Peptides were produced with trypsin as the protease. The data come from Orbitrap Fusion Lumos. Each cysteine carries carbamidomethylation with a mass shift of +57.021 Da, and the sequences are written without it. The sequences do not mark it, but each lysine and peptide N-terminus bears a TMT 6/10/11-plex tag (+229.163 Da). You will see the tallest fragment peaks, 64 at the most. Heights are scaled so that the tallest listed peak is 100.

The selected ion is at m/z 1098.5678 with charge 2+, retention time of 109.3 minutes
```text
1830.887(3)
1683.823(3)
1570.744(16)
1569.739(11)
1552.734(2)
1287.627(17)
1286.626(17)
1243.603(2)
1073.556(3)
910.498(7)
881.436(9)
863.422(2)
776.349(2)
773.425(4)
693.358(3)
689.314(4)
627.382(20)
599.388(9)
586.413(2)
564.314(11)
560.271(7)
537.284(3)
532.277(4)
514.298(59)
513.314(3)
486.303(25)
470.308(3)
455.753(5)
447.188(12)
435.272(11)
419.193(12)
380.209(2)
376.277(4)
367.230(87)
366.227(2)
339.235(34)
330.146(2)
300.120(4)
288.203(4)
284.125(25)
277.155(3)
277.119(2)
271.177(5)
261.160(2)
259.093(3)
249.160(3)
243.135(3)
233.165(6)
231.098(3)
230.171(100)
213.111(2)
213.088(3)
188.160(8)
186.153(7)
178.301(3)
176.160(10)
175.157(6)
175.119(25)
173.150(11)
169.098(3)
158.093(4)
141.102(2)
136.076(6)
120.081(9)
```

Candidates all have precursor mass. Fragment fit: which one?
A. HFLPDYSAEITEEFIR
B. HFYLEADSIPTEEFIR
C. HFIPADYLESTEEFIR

Candidate C: HFIPADYLESTEEFIR. Matches among the b and y ions: 10 for A, 8 for B and 13 for C.

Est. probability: 99%
Peak labels: {"Imm-F": 120.081, "Imm-Y": 136.076, "int(PA-CO)": 141.102, "y1-NH3": 158.093, "int(PA)": 169.098, "y1": 175.119, "int(TE-H2O)": 213.088, "intact tag": 230.171, "int(TE)": 231.098, "int(FI-CO)": 233.165, "int(LE)": 243.135, "int(YL-CO)": 249.160, "int(EE)": 259.093, "int(FI)": 261.160, "y2-NH3": 271.177, "int(EF)": 277.119, "int(YL)": 277.155, "int(PAD)": 284.125, "y2": 288.203, "a1": 339.235, "b1": 367.230, "y3": 435.272, "int(PADY)": 447.188, "a2": 486.303, "b2": 514.298, "int(PADYL)": 560.271, "y4": 564.314, "a3": 599.388, "b3": 627.382, "int(PADYLE)": 689.314, "y5": 693.358, "y7-H2O": 863.422, "y7": 881.436, "b6": 910.498, "b7": 1073.556, "y10": 1286.626, "y10 isotope": 1287.627, "y13": 1569.739, "y13 isotope": 1570.744}